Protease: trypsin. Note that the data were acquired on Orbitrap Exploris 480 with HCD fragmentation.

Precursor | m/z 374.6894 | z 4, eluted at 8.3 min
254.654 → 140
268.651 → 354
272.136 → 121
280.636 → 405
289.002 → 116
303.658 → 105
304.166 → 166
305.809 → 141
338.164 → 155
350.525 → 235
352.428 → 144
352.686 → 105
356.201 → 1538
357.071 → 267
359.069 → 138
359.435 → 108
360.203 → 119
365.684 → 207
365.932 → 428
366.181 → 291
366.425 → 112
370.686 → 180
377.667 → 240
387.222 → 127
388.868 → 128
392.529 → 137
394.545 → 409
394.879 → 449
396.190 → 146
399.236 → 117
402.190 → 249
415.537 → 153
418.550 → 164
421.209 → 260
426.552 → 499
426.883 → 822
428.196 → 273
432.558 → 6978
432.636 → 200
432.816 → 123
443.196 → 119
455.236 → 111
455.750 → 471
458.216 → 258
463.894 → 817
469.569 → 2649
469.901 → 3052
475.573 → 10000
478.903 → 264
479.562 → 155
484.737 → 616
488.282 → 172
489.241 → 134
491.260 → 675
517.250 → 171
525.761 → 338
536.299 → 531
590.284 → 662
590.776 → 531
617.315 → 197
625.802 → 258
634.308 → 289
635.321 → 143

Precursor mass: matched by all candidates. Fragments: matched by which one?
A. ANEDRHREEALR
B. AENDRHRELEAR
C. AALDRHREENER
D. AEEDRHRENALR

Best fit: B

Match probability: 0.98
Assigned peaks: 272.136 is internal DR | 304.166 is y7^3+ | 356.201 is y8^3+ | 387.222 is y6^2+ | 394.545 is y9^3+ | 394.879 is y9^3+ M+1 | 399.236 is internal REL | 432.558 is y10^3+ | 455.750 is y7^2+ | 475.573 is y11^3+ | 488.282 is y4 | 536.299 is internal HREL | 617.315 is y5 | 625.802 is b10^2+